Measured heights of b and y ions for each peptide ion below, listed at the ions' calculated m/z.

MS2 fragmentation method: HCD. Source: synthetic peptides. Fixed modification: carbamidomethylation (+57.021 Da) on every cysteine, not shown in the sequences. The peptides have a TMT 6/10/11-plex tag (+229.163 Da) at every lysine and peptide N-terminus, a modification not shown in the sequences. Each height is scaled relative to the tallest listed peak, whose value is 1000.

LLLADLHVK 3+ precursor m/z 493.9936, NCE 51
(306.7052,90) "y3++"
(343.2543,1000) "b1"
(376.2757,890) "y1"
(456.3383,900) "b2"
(475.3441,730) "y2"
(569.4224,470) "b3"
(612.4031,50) "y3"
(640.4595,150) "b4"
(725.4871,10) "y4"
(755.4865,570) "b5"
(868.5705,20) "b6"

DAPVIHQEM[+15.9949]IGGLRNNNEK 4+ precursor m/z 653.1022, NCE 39
(253.1628,20) "y2++"
(345.1971,320) "b1"
(367.2057,20) "y4++"
(376.2757,260) "y1"
(416.2343,640) "b2"
(431.7528,120) "b6++"
(495.7821,110) "b7++"
(502.2777,20) "y6++"
(505.3183,70) "y2"
(513.2870,310) "b3"
(558.8198,10) "y7++"
(560.3034,80) "b8++"
(587.3305,50) "y8++"
(588.3206,20) "b14+++"
(612.3555,1000) "b4"
(615.8412,170) "y9++"
(619.3613,50) "y3"
(633.8211,30) "b9++"
(672.3833,90) "y10++"
(725.4395,510) "b5"
(733.4042,30) "y4"
(810.4223,20) "y12++"
(847.4471,60) "y5"
(862.4984,30) "b6"
(874.4515,20) "y13++"

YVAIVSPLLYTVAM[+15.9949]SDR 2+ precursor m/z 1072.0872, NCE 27
(175.1190,360) "y1"
(377.1779,40) "y3"
(393.2336,490) "b1"
(492.3019,620) "b2"
(563.3391,610) "b3"
(595.2504,50) "y5"
(676.4232,850) "b4"
(694.3188,40) "y6"
(775.4915,1000) "b5"
(795.3665,50) "y7"
(862.5236,680) "b6"
(958.4299,70) "y8"
(1185.7445,80) "b9"
(1281.6508,350) "y11"
(1348.8077,30) "b10"
(1368.6827,420) "y12"
(1467.7512,230) "y13"
(1580.8352,110) "y14"
(1651.8723,140) "y15"
(1750.9408,50) "y16"
(1969.0554,30) "b16"

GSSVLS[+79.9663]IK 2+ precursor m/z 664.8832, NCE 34
(287.1917,200) "b1"
(374.2237,200) "b2"
(376.2757,1000) "y1"
(461.2557,320) "b3"
(489.3598,510) "y2"
(560.3242,550) "b4"
(673.4082,390) "b5"

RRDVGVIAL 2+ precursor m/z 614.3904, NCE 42
(132.1019,326) "y1"
(203.1390,461) "y2"
(316.2231,34) "y3"
(378.7375,124) "b4++"
(386.2713,180) "b1"
(407.2483,876) "b5++"
(456.7825,1000) "b6++"
(513.3245,573) "b7++"
(542.3724,90) "b2"
(548.8431,259) "b8++"
(657.3994,67) "b3"
(813.4893,67) "b5"
(842.5094,146) "y8"
(912.5577,101) "b6"

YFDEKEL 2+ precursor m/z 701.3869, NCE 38
(374.2261,60) "y4++"
(393.2336,610) "b1"
(540.3019,210) "b2"
(571.3184,130) "b5++"
(618.4024,360) "y3"
(635.8396,420) "b6++"
(655.3289,1000) "b3"
(747.4450,840) "y4"
(784.3715,290) "b4"
(862.4719,290) "y5"
(1009.5403,290) "y6"

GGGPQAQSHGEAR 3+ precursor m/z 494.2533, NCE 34
(175.1190,210) "y1"
(246.1561,490) "y2"
(285.1432,430) "y5++"
(328.6592,200) "y6++"
(375.1987,110) "y3"
(401.2346,1000) "b3"
(432.2201,580) "y4"
(569.2791,430) "y5"
(618.3019,230) "b11++"
(626.3459,480) "b5"
(653.8205,110) "b12++"
(656.3110,740) "y6"
(697.3831,340) "b6"
(784.3696,300) "y7"
(825.4417,130) "b7"
(855.4067,170) "y8"
(912.4736,110) "b8"

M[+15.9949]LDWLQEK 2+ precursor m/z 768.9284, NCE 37
(376.2757,1000) "y1"
(377.2056,320) "b1"
(490.2897,50) "b2"
(505.3183,620) "y2"
(605.3166,290) "b3"
(633.3769,810) "y3"
(746.4610,490) "y4"
(791.3959,80) "b4"
(904.4800,50) "b5"
(932.5403,840) "y5"
(1032.5386,20) "b6"
(1047.5673,270) "y6"
(1160.6512,200) "y7"

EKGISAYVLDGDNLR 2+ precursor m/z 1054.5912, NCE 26
(175.1190,80) "y1"
(288.2030,20) "y2"
(359.2128,40) "b1"
(402.2459,420) "y3"
(574.2944,1000) "y5"
(689.3213,30) "y6"
(716.4707,50) "b2"
(773.4922,30) "b3"
(802.4053,40) "y7"
(875.4885,210) "y14++"
(886.5762,50) "b4"
(901.4738,20) "y8"
(910.9933,40) "b13++"
(967.5354,40) "b14++"
(1044.6454,50) "b6"
(1064.5371,60) "y9"
(1207.7087,30) "b7"
(1222.6062,40) "y11"
(1306.7771,20) "b8"
(1392.7118,30) "y13"
(1534.8881,210) "b10"
(1706.9365,40) "b12"